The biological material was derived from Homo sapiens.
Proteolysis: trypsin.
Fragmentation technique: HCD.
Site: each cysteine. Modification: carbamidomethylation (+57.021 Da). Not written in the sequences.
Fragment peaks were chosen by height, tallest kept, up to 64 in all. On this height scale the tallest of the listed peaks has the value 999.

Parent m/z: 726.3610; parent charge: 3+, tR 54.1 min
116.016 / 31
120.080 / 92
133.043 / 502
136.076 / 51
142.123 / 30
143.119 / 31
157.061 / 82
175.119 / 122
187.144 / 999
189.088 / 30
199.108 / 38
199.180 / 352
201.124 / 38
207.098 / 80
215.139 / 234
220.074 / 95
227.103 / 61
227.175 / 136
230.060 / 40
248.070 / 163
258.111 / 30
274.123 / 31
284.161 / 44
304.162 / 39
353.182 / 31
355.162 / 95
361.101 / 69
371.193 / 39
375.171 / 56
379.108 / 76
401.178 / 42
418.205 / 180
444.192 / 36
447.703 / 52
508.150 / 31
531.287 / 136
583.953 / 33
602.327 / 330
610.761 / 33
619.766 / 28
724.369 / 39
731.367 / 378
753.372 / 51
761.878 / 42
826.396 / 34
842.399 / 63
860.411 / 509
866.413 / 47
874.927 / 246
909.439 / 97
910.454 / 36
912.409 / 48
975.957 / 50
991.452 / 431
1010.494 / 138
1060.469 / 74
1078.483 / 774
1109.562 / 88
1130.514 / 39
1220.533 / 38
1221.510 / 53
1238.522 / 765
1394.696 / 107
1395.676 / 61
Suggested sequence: LLSDPEQGVEVTGQYEREK
Est. probability: 0.99
Other contenders: -
Mods: none | Monoisotopic mass: 2176.0648 Da | Explained intensity: 19% | Protein match: Inter-alpha-trypsin inhibitor heavy chain H4 (ITIH4, Q14624) | Position in protein: 759-777 | Organism: Homo sapiens | Order not fixed by the main ion series: S3-D4, G8-E10, G13-Q14, Y15-K19
Labelled peaks: 724.37 (y5) | 909.44 (y7) | 1010.49 (y8) | 1109.56 (y9) | 1394.70 (y12) | 761.88 (y13++) | 826.40 (y14++) | 874.93 (y15++) | 975.96 (y17++) | 227.18 (b2) | 418.21 (y6-NH3++) | 753.37 (y13-NH3++) | 866.41 (y15-NH3++) | 199.18 (a2) | 136.08 (imm(Y))